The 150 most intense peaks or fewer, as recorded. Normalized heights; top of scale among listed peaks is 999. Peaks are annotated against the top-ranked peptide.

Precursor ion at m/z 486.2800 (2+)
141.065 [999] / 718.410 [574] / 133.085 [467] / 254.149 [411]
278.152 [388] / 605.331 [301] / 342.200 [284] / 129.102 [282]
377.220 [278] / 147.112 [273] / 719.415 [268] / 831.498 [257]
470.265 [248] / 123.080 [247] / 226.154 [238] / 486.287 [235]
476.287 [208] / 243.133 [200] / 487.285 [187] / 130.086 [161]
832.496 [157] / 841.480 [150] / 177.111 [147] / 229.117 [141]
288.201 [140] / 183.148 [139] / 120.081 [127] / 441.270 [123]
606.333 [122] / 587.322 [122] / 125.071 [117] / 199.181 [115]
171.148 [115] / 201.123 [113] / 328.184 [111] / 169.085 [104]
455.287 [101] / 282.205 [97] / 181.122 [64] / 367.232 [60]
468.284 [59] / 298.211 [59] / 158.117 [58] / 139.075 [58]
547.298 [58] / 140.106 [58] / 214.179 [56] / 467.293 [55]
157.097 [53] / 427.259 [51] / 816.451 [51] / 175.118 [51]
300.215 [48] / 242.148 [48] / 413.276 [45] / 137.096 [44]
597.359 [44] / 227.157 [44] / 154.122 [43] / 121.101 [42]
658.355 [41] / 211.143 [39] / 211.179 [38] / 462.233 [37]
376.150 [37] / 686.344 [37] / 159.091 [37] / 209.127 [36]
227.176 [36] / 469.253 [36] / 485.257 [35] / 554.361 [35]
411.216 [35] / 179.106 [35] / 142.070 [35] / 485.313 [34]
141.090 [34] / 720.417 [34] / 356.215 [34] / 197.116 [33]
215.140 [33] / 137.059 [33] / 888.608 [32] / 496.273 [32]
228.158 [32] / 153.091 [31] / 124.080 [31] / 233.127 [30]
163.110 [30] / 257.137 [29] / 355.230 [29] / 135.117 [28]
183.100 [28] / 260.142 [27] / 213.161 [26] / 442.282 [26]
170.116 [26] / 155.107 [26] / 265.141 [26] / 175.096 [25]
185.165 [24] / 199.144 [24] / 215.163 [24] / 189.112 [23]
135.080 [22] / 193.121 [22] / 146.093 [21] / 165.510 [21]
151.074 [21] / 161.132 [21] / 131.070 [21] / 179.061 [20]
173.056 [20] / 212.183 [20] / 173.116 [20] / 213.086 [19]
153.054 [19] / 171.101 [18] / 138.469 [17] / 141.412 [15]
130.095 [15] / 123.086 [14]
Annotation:
| m/z | ion |
|---|---|
| 147.112 | y1 +K |
| 278.152 | y2 +M |
| 377.220 | y3 +V |
| 476.287 | y4 +V |
| 605.331 | y5 +E |
| 718.410 | y6 +L |
| 831.498 | y7 +L |
| 141.065 | b1 +(+43.01)-P |
| 254.149 | b2 +L |
| 367.232 | b3 +L |
| 496.273 | b4 +E |
| 129.102 | y1-H2O |
| 130.086 | y1-NH3 |
| 260.142 | y2-H2O |
| 587.322 | y5-H2O |
| 226.154 | a2 |
| 171.148 | internal VV-CO |
| 199.144 | internal VV |
| 199.181 | internal LL-CO |
| 201.123 | internal EV-CO |
| 215.140 | internal LE-CO |
| 227.176 | internal LL |
| 229.117 | internal EV |
| 243.133 | internal LE |
| 328.184 | internal EVV |
| 342.200 | internal LEV |
| 356.215 | internal LLE |
| 441.270 | internal LEVV |
| 455.287 | internal LLEV |
| 142.070 | b1 iso1 |
| 227.157 | a2 iso1 |
| 606.333 | y5 iso1 |
| 719.415 | y6 iso1 |
| 720.417 | y6 iso2 |
| 832.496 | y7 iso1 |
Match: (+43.01)-PLLEVVMK
Confidence in the match: 0.99
Other candidates: none
Mods: carbamylation on the N-terminus
Mass error: -6.9 ppm
Share of listed intensity explained: 58%
Cleavages seen: 7 of 7
Protein: Transformation/transcription domain-associated protein (TRRAP, Q9Y4A5)
Location: 1534-1541
Residues the ladder does not order: none

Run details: The biological material was derived from Homo sapiens. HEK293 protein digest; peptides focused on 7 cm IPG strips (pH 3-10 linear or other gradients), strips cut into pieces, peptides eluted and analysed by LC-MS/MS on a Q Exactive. Protease: trypsin. MS2 fragmentation method: HCD.